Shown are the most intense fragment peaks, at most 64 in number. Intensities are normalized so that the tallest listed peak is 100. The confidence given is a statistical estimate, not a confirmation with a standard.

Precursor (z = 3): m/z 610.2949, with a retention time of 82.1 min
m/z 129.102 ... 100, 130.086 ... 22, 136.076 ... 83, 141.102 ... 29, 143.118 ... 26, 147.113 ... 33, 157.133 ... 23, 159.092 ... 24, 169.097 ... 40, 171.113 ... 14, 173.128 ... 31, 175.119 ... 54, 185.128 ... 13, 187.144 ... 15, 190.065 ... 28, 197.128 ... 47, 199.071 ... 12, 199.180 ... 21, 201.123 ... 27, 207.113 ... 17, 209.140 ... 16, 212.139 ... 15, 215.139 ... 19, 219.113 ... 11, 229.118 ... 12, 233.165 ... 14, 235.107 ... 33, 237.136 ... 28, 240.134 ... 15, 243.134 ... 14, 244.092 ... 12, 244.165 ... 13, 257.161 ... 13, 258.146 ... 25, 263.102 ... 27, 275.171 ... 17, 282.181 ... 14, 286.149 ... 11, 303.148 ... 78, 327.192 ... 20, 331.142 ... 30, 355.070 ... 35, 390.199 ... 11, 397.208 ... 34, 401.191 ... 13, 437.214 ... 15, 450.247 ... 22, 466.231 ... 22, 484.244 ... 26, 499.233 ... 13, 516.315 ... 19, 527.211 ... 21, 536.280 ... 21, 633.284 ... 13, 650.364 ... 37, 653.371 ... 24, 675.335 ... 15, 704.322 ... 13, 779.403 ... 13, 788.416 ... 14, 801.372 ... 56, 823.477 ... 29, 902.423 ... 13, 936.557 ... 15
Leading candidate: [+57.0215]-C[+57.0215]IPALDSLTPANEDQK
Match probability: 70%
Ion assignments: 129.10 = y_1-H2O | 130.09 = y_1-NH3 | 147.11 = y_1 | 190.07 = a_1 | 257.16 = y_2-H2O | 258.15 = y_2-NH3 | 275.17 = y_2 | 282.18 = internal-IPA | 303.15 = a_2 | 331.14 = b_2 | 390.20 = y_3 | 397.21 = internal-PALD | 401.19 = y_7²⁺ | 484.24 = internal-PALDS | 499.23 = b_4 | 527.21 = internal-PANED | 633.28 = y_5 | 704.32 = y_6 | 801.37 = y_7 | 902.42 = y_8

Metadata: This sample is of Homo sapiens origin. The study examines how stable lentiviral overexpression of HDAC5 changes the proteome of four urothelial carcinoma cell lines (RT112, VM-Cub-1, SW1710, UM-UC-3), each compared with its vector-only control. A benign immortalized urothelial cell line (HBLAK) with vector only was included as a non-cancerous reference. Experimental condition: strain: SW1710; material: cultured cells; genotype: HDAC5 overexpression (lentiviral); health: urothelial carcinoma; medium: DMEM GlutaMAX with 10% fetal calf serum. Proteins were digested with trypsin. Spectra were acquired by HCD fragmentation; the instrument was Q Exactive.